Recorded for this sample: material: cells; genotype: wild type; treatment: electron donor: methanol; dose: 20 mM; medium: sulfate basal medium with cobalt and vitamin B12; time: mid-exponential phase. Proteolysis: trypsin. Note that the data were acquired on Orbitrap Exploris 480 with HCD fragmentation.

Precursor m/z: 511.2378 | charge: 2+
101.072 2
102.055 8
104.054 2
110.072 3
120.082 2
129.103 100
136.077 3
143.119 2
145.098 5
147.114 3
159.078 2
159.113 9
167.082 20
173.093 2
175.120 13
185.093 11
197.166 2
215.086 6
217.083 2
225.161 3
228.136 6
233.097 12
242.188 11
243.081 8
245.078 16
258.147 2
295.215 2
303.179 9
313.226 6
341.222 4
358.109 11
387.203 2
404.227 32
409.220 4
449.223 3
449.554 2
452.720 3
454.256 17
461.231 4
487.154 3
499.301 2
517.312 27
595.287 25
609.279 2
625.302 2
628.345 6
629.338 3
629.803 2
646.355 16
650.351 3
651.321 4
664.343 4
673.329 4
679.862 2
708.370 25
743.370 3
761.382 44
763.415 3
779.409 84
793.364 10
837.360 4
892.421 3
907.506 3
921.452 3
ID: EMDELTQR
Reliability: almost certain
Close rivals: none
Modifications: none
Formula: C40H68N12O17S
Bonds covered: 7 of 7
Observed mass: 1020.461 Da
Order taken from the database: none
Labelled peaks: 761.382 y6, 404.227 y3, 517.312 y4, 646.355 y5, 175.120 y1, 233.097 a2, 358.109 b3-H2O, 303.179 y2, 243.081 b2-H2O, 102.055 a1, 628.345 y5-H2O, 487.154 b4-H2O, 743.370 y6-H2O, 892.421 y7, 104.054 immonium M, 101.072 immonium Q, 499.301 y4-H2O, 387.203 y3-NH3
Likely interfering peptide: LKALGEYAR/2 at m/z 510.80, with 242.188 b2, 313.226 b3, 409.220 y3, 595.287 y5, 708.370 y6, 779.409 y7, 907.506 y8